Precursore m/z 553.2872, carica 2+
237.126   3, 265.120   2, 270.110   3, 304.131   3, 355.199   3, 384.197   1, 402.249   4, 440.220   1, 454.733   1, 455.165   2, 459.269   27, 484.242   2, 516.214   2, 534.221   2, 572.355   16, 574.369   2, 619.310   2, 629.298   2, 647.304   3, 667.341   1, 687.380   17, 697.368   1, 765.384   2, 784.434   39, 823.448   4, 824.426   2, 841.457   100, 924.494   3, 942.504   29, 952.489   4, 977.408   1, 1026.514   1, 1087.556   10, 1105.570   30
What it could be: {"YTGPDLGGAVR": "confident"}
Molecular formula: C48H76N14O16 | Theoretical neutral mass: 1104.5564 Da | Share of listed intensity explained: 90% | Backbone bonds with an ion: 7 of 10 | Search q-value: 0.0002 | Organism: Phytophthora nicotianae | Observed mass: 1104.560 Da
Explained peaks:
  237.126 a2
  265.120 b2
  270.110 internal-GPD
  304.131 b3-H2O
  402.249 y4
  459.269 y5
  516.214 b5-H2O
  534.221 b5
  572.355 y6
  619.310 a6
  629.298 b6-H2O
  647.304 b6
  687.380 y7
  784.434 y8
  823.448 y9-H2O
  824.426 y9-NH3
  841.457 y9
  924.494 y10-H2O
  942.504 y10
  1105.570 parent

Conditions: Material from Phytophthora nicotianae was analysed. The sample: material: zoospore flagella membrane fraction; time: zoospore stage; medium: V8 liquid medium, then 2% water agar for 7 days, zoospores released in water; extract: membrane-enriched (Mem-PER), SDS-PAGE gel band in-gel tryptic digest. The enzyme used for digestion was trypsin. Which instrument? timsTOF Pro.